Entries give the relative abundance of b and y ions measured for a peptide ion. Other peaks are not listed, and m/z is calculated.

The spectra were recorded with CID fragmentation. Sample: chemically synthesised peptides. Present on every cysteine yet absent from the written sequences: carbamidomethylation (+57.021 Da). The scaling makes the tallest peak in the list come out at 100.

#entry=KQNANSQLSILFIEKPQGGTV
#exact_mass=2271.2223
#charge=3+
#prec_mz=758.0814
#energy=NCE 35
m/z (Th), Abundance, ion
219.134, 1, y2
257.161, 1, b2
276.155, 1, y3
322.162, 1, b6++
333.177, 1, y4
371.204, 3, b3
386.191, 1, b7++
408.217, 1, y8++
442.241, 3, b4
461.235, 1, y5
464.759, 2, y9++
486.249, 2, b9++
538.293, 7, y10++
542.791, 9, b10++
556.284, 3, b5
558.288, 38, y6
594.835, 3, y11++
599.333, 25, b11++
643.316, 6, b6
651.377, 3, y12++
672.867, 26, b12++
686.383, 51, y7
729.409, 70, b13++
751.435, 1, y14++
771.374, 4, b7
793.930, 95, b14++
815.426, 39, y8
815.464, 39, y15++
857.978, 100, b15++
858.980, 25, y16++
884.458, 5, b8
906.504, 2, b16++
916.002, 2, y17++
928.510, 22, y9
951.520, 1, y18++
970.534, 31, b17++
971.490, 17, b9
999.044, 16, b18++
1008.542, 2, y19++
1027.555, 36, b19++
1072.571, 2, y20++
1075.578, 19, y10
1078.079, 8, b20++
1084.575, 11, b10
1188.662, 4, y11
1197.659, 10, b11
1301.746, 1, y12
1344.727, 4, b12
1388.778, 1, y13
1457.811, 2, b13
1586.854, 1, b14
END

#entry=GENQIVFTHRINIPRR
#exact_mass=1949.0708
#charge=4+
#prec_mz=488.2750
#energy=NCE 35
m/z (Th), Abundance, ion
143.429, 1, y3+++
166.114, 1, y2++
175.119, 1, y1
181.124, 1, y4+++
187.071, 4, b2
214.640, 1, y3++
219.138, 1, y5+++
271.182, 1, y4++
301.114, 1, b3
308.867, 1, y7+++
328.204, 1, y5++
331.220, 1, y2
428.273, 1, y3
429.173, 3, b4
432.567, 1, b11+++
462.796, 1, y7++
470.281, 47, y11+++
470.581, 47, b12+++
508.276, 51, b13+++
531.326, 1, y8++
541.357, 1, y4
542.257, 2, b5
581.849, 1, y9++
588.676, 100, y14+++
592.660, 1, b15+++
641.325, 1, b6
648.346, 1, b11++
655.384, 2, y10++
655.400, 2, y5
704.918, 1, y11++
705.368, 1, b12++
761.460, 1, y12++
761.910, 1, b13++
788.394, 1, b7
810.436, 1, b14++
882.511, 1, y14++
889.441, 1, b8
1026.500, 1, b9
END

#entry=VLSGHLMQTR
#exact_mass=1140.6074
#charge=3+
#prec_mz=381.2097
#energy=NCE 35
m/z (Th), Abundance, ion
175.119, 1, y1
202.616, 1, y3++
213.160, 100, b2
247.640, 1, b5++
268.136, 1, y4++
276.167, 2, y2
300.192, 3, b3
304.182, 2, b6++
324.679, 9, y5++
369.702, 9, b7++
404.225, 11, y3
433.731, 1, b8++
484.255, 1, b9++
494.272, 3, b5
535.266, 12, y4
607.356, 1, b6
648.350, 7, y5
738.397, 1, b7
785.409, 1, y6
842.430, 1, y7
END

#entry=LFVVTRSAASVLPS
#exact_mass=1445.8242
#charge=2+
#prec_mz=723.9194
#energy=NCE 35
m/z (Th), Abundance, ion
203.103, 4, y2
261.160, 1, b2
316.187, 21, y3
360.228, 1, b3
402.242, 1, b7++
415.255, 1, y4
444.251, 1, y9++
459.297, 1, b4
473.279, 1, b9++
502.287, 4, y5
516.795, 2, b10++
544.309, 1, y11++
560.344, 1, b5
566.330, 16, b11++
573.324, 6, y6
593.843, 1, y12++
622.872, 49, b12++
644.361, 1, y7
667.377, 3, y13++
671.398, 6, b13++
716.445, 1, b6
731.393, 1, y8
803.477, 1, b7
874.515, 7, b8
887.495, 1, y9
945.552, 15, b9
988.542, 2, y10
1032.584, 6, b10
1087.611, 1, y11
1131.652, 58, b11
1186.679, 1, y12
1244.736, 100, b12
1341.789, 1, b13
END

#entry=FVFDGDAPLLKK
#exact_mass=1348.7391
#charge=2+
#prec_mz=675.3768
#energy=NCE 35
m/z (Th), Abundance, ion
247.144, 15, b2
275.208, 5, y2
335.237, 1, y6++
388.292, 3, y3
394.213, 3, b3
421.261, 10, y8++
478.774, 5, y9++
501.376, 2, y4
509.239, 10, b4
552.308, 100, y10++
566.261, 1, b5
598.429, 18, y5
601.843, 12, y11++
669.466, 11, y6
681.288, 1, b6
752.325, 3, b7
784.493, 7, y7
841.514, 39, y8
849.378, 1, b8
956.541, 27, y9
962.462, 2, b9
1075.546, 5, b10
1103.609, 51, y10
1202.678, 1, y11
1203.641, 3, b11
END

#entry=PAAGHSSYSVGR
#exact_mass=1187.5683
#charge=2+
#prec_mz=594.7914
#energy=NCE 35
m/z (Th), Abundance, ion
169.097, 2, b2
175.119, 2, y1
232.140, 7, y2
240.134, 9, b3
261.127, 6, b6++
297.156, 7, b4
331.209, 5, y3
378.188, 1, y7++
386.175, 1, b8++
418.241, 12, y4
429.691, 1, b9++
434.215, 36, b5
446.717, 24, y8++
475.228, 18, y9++
479.225, 1, b10++
507.736, 1, b11++
510.746, 83, y10++
521.247, 12, b6
546.265, 48, y11++
581.304, 14, y5
608.279, 3, b7
668.336, 40, y6
755.368, 100, y7
771.342, 7, b8
858.374, 2, b9
892.427, 37, y8
949.449, 31, y9
957.442, 6, b10
1014.464, 3, b11
1020.486, 22, y10
1091.523, 4, y11
END